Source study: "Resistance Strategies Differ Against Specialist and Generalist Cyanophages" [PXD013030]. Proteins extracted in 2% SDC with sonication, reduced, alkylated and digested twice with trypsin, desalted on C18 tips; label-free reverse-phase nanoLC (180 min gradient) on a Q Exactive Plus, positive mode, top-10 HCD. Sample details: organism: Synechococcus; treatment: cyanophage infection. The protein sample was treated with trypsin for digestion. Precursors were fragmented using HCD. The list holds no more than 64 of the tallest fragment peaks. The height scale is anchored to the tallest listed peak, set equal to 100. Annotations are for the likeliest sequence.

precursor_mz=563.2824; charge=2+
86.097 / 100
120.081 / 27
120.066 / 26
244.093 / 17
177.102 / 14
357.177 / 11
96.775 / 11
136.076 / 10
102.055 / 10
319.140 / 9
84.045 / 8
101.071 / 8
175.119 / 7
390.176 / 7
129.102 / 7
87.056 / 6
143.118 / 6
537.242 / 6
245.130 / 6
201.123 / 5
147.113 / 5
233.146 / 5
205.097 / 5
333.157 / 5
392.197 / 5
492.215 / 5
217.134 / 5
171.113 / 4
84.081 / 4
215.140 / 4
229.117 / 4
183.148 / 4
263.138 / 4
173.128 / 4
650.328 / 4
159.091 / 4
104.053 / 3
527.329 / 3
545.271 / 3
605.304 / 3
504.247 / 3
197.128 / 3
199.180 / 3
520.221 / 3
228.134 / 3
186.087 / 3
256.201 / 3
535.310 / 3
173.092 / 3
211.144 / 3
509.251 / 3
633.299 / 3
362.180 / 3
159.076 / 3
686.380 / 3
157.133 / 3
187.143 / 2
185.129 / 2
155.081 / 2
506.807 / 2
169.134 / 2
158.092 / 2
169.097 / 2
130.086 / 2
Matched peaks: 120.066 is y1, 233.146 is y2, 205.097 is b2, 319.140 is b3, 390.176 is b4, 537.242 is b5, 650.328 is b6, 102.055 is y1-H2O, 215.140 is y2-H2O, 520.221 is b5-NH3, 633.299 is b6-NH3, 177.102 is a2, 362.180 is a4, 509.251 is a5, 158.092 is internal NA-CO, 186.087 is internal NA, 201.123 is internal ID-CO, 229.117 is internal ID, 244.093 is internal DQ, 333.157 is internal FNA, 357.177 is internal IDQ, 504.247 is internal FIDQ, 84.045 is imm. Q-NH3, 86.097 is imm. L/I, 87.056 is imm. N, 101.071 is imm. Q, 120.081 is imm. F
Interpretation: GFNAFIDQIT, firm, 99%
Mods: none; Formula: C52H76N12O16; Calculated monoisotopic mass: 1124.5502 Da; Explained intensity: 67%; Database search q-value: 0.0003; Residues the ladder does not order: G1-F2, D7-Q8